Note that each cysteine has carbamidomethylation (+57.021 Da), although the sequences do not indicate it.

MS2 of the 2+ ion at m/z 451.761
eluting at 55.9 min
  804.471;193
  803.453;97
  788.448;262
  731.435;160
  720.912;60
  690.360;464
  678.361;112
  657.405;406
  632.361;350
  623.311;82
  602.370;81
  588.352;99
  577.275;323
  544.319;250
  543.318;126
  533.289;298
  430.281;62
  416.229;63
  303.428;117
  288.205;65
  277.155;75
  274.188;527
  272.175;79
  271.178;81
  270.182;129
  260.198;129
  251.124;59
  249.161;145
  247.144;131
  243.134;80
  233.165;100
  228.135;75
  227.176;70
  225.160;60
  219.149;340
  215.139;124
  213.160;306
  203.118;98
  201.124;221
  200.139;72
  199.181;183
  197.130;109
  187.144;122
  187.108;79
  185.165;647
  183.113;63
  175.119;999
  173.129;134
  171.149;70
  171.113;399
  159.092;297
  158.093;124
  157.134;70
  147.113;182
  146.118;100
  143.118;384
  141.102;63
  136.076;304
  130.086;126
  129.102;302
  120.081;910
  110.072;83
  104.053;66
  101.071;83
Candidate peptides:
1. VLCLEIR: 85%
2. none of these: 15%
Molecular formula: C39H71N11O11S; Theoretical neutral mass: 901.5055 Da; Intensity explained: 22%; Protein match: Tetratricopeptide repeat protein 21B (Ttc21b, Q0HA38); Protein positions: 185-191; Order taken from the database: C3-E5
Fragment ions:
y(1)-NH3	158.093
y(1)	175.119
a(2)	185.165
b(2)	213.160
y(2)-NH3	271.178
y(2)	288.205
y(5)	690.360
y(6)	803.453

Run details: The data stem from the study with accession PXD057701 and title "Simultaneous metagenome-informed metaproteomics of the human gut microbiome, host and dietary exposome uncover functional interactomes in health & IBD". Species in the dataset: Homo sapiens and Mus musculus. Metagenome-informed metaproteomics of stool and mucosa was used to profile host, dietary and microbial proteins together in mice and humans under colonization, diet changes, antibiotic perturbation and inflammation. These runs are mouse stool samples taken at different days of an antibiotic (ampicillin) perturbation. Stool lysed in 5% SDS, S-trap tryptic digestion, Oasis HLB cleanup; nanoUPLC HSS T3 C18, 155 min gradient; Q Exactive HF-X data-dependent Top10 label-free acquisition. Proteins were cut into peptides with trypsin. Fragmented by HCD.